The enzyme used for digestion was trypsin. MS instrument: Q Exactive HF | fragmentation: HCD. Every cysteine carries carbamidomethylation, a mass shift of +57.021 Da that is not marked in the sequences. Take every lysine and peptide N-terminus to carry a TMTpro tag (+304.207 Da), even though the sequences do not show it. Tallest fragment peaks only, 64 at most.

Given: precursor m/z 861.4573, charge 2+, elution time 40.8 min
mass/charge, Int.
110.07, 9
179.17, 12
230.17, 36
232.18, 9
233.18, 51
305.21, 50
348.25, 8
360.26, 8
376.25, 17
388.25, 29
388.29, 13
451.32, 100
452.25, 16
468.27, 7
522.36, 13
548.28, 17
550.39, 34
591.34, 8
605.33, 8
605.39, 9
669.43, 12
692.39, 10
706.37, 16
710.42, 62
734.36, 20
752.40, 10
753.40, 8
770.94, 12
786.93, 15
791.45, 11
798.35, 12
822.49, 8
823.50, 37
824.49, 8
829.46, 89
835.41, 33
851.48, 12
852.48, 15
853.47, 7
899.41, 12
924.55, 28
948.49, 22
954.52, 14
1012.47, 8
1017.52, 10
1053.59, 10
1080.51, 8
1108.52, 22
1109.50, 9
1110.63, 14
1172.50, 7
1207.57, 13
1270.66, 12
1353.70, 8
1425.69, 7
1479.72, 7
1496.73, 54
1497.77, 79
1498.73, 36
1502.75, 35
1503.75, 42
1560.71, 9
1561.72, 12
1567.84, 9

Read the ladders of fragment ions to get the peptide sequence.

Precursor m/z 861.4573 at 2+ works out to 1720.900 Da neutral mass.

y series | from C-terminus | start H2O + H+ (19.018):
y1 451.32: +432.30 = K(+304.21)
y2 550.39: +99.07 = V
y3 710.42: +160.03 = C(+57.02)
y4 823.50: +113.08 = L/I
y5 924.55: +101.05 = T
y6 1110.63: +186.08 = W
y7 1270.66: +160.03 = C(+57.02)
Delta mass, final y ion to intact peptide (MH+): 451.25 = M(+15.99) with the terminal +304.21

b ions read from the N-terminal end; the starting point is a proton (1.007):
b1 452.25: +451.24 = M(+15.99) with the terminal +304.21
b? 899.41: +447.16 = an unassigned stretch

The peptide in the match is M(ox)CWTLCVK, at 1720.896 Da by calculation. The mass differences alone cannot distinguish L from I.

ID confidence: 99%
Peaks accounted for: {"intact tag": 305.21, "y1": 451.32, "b1": 452.25, "b2-CH4SO": 548.28, "y2": 550.39, "y3": 710.42, "b3-CH4SO": 734.36, "y4": 823.50, "parent-CH4SO 2+": 829.46, "b4-CH4SO": 835.41, "b4": 899.41, "y5": 924.55, "b5-CH4SO": 948.49, "b6-CH4SO": 1108.52, "y6": 1110.63, "y7": 1270.66}